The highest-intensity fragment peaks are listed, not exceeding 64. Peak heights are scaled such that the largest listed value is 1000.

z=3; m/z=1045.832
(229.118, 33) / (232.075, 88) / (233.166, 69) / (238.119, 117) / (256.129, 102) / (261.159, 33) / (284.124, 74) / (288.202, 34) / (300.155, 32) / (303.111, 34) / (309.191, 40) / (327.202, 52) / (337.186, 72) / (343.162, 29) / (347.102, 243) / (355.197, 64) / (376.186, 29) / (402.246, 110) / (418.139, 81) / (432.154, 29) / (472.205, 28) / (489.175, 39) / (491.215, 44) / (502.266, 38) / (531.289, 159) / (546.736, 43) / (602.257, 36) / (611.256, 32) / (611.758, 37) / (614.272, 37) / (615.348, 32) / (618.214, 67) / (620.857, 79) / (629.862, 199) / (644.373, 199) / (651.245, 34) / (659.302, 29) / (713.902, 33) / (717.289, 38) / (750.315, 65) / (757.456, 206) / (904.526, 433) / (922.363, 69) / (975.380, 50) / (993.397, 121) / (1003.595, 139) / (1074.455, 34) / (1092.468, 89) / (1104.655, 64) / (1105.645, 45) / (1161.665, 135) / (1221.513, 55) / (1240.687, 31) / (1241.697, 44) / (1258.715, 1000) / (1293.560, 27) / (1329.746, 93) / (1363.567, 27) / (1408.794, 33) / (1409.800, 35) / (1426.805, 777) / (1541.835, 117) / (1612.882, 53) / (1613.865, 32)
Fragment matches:
229.118	int LD
232.075	int AC(+57.02)
233.166	a2
238.119	int PGT-H2O
256.129	int PGT
261.159	b2
284.124	int ADP
288.202	y2
300.155	int AVE
303.111	int AAC(+57.02)
343.162	int VGDA
347.102	int C(+57.02)AD
355.197	int PGTV
376.186	b3
402.246	y3
418.139	int AC(+57.02)AD
432.154	int DC(+57.02)VG
491.215	b4
502.266	int PGTVF
531.289	y4
615.348	int PGTVFL
620.857	y11-H2O²⁺
629.862	y11²⁺
644.373	y5
651.245	b5
713.902	y13²⁺
750.315	b6
757.456	y6
904.526	y7
922.363	b8
975.380	b9-H2O
993.397	b9
1003.595	y8
1074.455	b10-H2O
1092.468	b10
1161.665	y10
1221.513	b11
1241.697	y11-NH3
1258.715	y11
1329.746	y12
1408.794	y13-H2O
1409.800	y13-H2O isotope
1426.805	y13
1541.835	y14
1612.882	y15
Best candidate: FLDDC(+57.02)VGDAVEAAC(+57.02)ADPAPGTVFLLENLR (very high, 99%)
Elemental formula: C136H211N35O46S2; Monoisotopic mass: 3134.4689 Da; Intensity explained: 88%; Backbone bonds with an ion: 22 of 28; Species: Dreissena polymorpha; Measured neutral mass: 3134.474 Da; Residues whose order the peaks leave open: F1-L2, G7-D8, A12-C14, G20-T21, L28-R29

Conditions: The sample material stems from Dreissena polymorpha. Proteins run briefly into SDS-PAGE, excised as a single band, trypsin digested; peptides analysed by LC-MS/MS on a Q Exactive HF. The sample was digested using trypsin.